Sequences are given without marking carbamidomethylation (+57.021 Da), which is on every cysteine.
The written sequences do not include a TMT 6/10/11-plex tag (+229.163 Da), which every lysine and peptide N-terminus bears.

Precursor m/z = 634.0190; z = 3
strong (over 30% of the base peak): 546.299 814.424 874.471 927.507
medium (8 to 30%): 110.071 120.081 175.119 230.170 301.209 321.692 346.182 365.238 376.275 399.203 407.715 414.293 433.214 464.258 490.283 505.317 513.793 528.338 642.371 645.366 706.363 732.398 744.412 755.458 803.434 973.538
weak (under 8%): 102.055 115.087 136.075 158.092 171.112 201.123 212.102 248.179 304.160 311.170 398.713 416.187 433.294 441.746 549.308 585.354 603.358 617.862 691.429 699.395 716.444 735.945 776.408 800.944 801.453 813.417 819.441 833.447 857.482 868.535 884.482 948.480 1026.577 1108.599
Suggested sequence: AINGNDIVAASVLSGNR, firm, 99%
Modifications: only the fixed ones
Molecular formula: C77[13C]4H139N24[15N]O27
Precursor error: -1.3 ppm
Matched intensity: 54%
Backbone bonds with an ion: 15 of 16
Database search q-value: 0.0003
Residues the ladder does not order: G15-N16
Fragment annotation: 175.12 y1; 346.18 y3; 433.21 y4; 546.30 y5; 645.37 y6; 732.40 y7; 803.43 y8; 874.47 y9; 973.54 y10; 301.21 b1; 414.29 b2; 528.34 b3; 585.35 b4; 699.40 b5; 814.42 b6; 927.51 b7; 1026.58 b8; 158.09 y1-NH3; 416.19 y4-NH3; 171.11 int VA; 201.12 int LS; 230.17 whole tag

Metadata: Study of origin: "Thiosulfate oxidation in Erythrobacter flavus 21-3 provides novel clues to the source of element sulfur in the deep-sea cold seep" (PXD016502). The sample was taken from Qipengyuania flava. Experimental condition: strain: 21-3; genome: CP032228; material: cells; genotype: wild type; medium: 2216E marine broth in artificial seawater. Proteins were subjected to digestion with trypsin. Acquisition: HCD on Q Exactive Plus.